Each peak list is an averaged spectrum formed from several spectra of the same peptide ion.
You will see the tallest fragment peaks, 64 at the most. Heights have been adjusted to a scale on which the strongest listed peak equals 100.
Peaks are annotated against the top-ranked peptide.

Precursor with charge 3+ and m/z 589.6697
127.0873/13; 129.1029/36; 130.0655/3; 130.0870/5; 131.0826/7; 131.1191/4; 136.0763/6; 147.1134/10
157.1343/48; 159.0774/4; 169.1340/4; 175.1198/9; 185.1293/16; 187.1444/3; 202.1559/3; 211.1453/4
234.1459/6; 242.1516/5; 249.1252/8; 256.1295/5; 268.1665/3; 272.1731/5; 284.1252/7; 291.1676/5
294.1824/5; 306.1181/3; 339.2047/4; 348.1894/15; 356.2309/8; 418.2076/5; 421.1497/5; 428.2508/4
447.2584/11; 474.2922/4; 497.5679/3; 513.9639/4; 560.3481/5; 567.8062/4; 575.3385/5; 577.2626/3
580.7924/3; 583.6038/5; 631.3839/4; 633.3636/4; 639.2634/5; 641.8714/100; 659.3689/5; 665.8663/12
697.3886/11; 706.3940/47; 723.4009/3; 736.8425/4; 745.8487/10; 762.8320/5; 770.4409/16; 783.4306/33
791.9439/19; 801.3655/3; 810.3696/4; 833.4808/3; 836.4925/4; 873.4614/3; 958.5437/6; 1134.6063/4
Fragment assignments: 147.1134 -> y1 +K | 234.1459 -> y2 +S | 291.1676 -> y3 +G | 348.1894 -> y4 +G | 447.2584 -> y5 +V | 560.3481 -> y6 +I | 631.3839 -> y7 +A | 958.5437 -> y10 +PMV | 641.8714 -> y13^2 +PAR | 706.3940 -> y14^2 +E | 791.9439 -> y15^2 +K(carb) | 185.1293 -> b2 +AL | 356.2309 -> b3 +K(carb) | 129.1029 -> y1-18 | 130.0870 -> y1-17 | 633.3636 -> y13-17^2 | 697.3886 -> y14-18^2 | 783.4306 -> y15-17^2 | 339.2047 -> b3-17 | 157.1343 -> a2
Assignment: ALK(carb)EPARPMVAIVGGSK - 90%; or (carb)-ALKEPARPMVAIVGGSK - 10%
The site of the modification is ambiguous.
Modified residues: carbamylation on K3
Intensity explained: 63%
Bond coverage: 11 of 16
Source protein: Phosphoglycerate kinase (pgk, P0A799)
Residues: 177-193
Taxon: Escherichia coli

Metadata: The sample originates from Escherichia coli. Precursors were fragmented using HCD.